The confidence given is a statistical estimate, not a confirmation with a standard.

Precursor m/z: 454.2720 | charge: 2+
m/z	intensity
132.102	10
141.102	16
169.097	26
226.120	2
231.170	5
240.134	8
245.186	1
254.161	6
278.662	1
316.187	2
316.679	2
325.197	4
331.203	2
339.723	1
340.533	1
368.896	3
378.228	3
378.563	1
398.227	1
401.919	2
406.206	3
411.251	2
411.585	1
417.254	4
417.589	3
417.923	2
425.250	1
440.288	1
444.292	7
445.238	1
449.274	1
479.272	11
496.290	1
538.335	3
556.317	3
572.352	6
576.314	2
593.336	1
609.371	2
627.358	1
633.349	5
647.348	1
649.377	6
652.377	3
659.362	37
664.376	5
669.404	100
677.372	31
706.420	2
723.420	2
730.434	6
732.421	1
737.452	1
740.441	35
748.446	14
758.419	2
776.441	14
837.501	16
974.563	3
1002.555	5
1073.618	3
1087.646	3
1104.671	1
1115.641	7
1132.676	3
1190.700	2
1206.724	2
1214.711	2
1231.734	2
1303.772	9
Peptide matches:
1. RPAPGPTVL: 99%
PTMs: none
Molecular formula: C41H70N12O11
Monoisotopic mass: 906.5287 Da
Precursor mass error: +0.8 ppm
Explained intensity: 29%
Bond coverage: 5 of 8
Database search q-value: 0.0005
Source protein: snRNA-activating protein complex subunit 4 (SNAPC4, Q5SXM2)
Protein's organism: Homo sapiens
Residues whose order the peaks leave open: R1-P2, P4-G5, P6-T7
Peak assignments: y1 = 132.10; internal-APG = 226.12; y2 = 231.17; b2 = 254.16; b3 = 325.20; b5 = 479.27; a7 = 649.38; b7-H2O = 659.36; b7 = 677.37; a8 = 748.45; b8 = 776.44

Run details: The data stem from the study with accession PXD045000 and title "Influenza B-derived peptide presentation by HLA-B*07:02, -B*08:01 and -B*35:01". The biological source of the sample is Homo sapiens. Conditions of this sample: strain: C1R.B*07:02; material: B-lymphoblastoid cells; genotype: transfected with HLA-B*07:02; treatment: uninfected; extract: HLA class I peptides immunopurified with W6/32 antibody; fraction: pool 3. Was there a digestion step? No, the peptides were measured without protease treatment. Instrument of acquisition: Q Exactive.